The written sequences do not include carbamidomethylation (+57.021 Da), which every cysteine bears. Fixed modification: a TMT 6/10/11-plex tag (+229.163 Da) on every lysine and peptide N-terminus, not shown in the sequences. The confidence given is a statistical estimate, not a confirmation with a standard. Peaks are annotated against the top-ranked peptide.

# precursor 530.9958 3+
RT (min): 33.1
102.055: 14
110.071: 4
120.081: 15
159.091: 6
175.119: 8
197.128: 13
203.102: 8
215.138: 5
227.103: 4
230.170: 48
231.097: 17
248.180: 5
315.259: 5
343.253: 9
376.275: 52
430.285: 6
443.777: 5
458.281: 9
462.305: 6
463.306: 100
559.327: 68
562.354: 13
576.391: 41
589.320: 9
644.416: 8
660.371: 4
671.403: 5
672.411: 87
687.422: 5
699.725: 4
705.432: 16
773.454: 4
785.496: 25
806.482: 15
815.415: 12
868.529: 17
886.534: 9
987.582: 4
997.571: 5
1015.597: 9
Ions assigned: 376.275 = y1 +K; 463.306 = y2 +S; 576.391 = y3 +I; 705.432 = y4 +E; 806.482 = y5 +T; 343.253 = b1 +L; 430.285 = b2 +S; 559.327 = b3 +E; 672.411 = b4 +L; 785.496 = b5 +I; 886.534 = b6 +T; 687.422 = y4-H2O; 868.529 = b6-H2O; 997.571 = b7-H2O; 315.259 = a1; 644.416 = a4; 197.128 = IT-H2O internal; 203.102 = TE-CO internal; 215.138 = IT internal; 231.097 = TE internal; 102.055 = Imm-E; 230.170 = whole tag
Proposed sequence: LSELITEISK
Posterior probability: 99%
Not ruled out: nothing close
Mods: only the fixed ones | Precursor error: +0.6 ppm | Matched intensity: 82% | Cleavages seen: 9 of 9 | Protein match: Sentrin-specific protease 7 (SENP7, A0A8V0XJP6) | Order not shown by the fragments: none

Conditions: The sample was prepared from Gallus gallus. The study examines how reticuloendotheliosis virus infection changes the proteome of the chicken bursa of Fabricius over time. Uninfected control chickens were compared with chickens 7, 14, 21 and 28 days after intraperitoneal infection, three chickens per group, using TMT labelling with all groups pooled in each multiplexed set. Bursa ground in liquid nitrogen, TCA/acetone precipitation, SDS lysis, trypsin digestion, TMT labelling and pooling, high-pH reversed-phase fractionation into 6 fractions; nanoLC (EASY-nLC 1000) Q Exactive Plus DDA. Experimental condition: strain: specific-pathogen-free chicken; material: bursa of Fabricius; fraction: 5. Digestion of the proteins employed trypsin. The spectra come from Q Exactive Plus, and fragmentation was by HCD.